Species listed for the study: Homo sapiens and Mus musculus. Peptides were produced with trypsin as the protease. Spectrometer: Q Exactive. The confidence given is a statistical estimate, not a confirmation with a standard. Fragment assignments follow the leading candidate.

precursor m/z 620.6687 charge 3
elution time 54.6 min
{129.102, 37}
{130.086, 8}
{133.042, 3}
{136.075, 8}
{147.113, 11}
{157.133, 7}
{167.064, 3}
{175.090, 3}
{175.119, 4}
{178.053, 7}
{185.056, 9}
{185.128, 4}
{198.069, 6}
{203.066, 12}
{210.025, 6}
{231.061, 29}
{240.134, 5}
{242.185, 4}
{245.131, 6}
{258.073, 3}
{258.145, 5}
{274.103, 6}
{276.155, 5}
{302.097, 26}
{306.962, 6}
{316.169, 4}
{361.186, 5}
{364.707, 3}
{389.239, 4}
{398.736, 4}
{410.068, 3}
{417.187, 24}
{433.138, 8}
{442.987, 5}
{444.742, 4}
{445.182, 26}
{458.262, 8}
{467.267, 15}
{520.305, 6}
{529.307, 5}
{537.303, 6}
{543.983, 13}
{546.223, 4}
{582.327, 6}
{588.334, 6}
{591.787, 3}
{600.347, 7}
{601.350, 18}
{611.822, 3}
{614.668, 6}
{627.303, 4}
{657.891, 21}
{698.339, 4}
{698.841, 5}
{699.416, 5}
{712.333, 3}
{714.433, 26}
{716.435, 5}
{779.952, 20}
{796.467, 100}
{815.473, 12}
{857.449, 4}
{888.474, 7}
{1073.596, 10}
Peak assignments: {"147.113": "y1 +K", "276.155": "y2 +E", "389.239": "y3 +I", "588.334": "y5 +AQ", "716.435": "y6 +K", "888.474": "y8 +GD", "444.742": "y8 2+", "1073.596": "y10 +GK", "537.303": "y10 2+", "601.350": "y11 2+ +K", "657.891": "y12 2+ +L", "714.433": "y13 2+ +L", "779.952": "y14 2+ +M", "520.305": "y14 3+", "815.473": "y15 2+ +A", "543.983": "y15 3+", "582.327": "y16 3+ +D", "231.061": "b2 +DD", "302.097": "b3 +A", "433.138": "b4 +M", "546.223": "b5 +L", "857.449": "b16 2+", "129.102": "y1-H2O", "130.086": "y1-NH3", "258.145": "y2-H2O", "203.066": "a2", "274.103": "a3", "614.668": "p-H2O 3+", "242.185": "internal LK", "245.131": "internal ML", "316.169": "internal AML"}
Best candidate: DDAMLLKGKGDKAQIEK (prob. 0.99)
Modifications: none
Calculated mass: 1858.9822 Da
Error: +1.1 ppm
Matched intensity: 53%
Taxon: Homo sapiens
Observed mass: 1858.984 Da
Order taken from the database: G8-K9, G10-D11, A13-Q14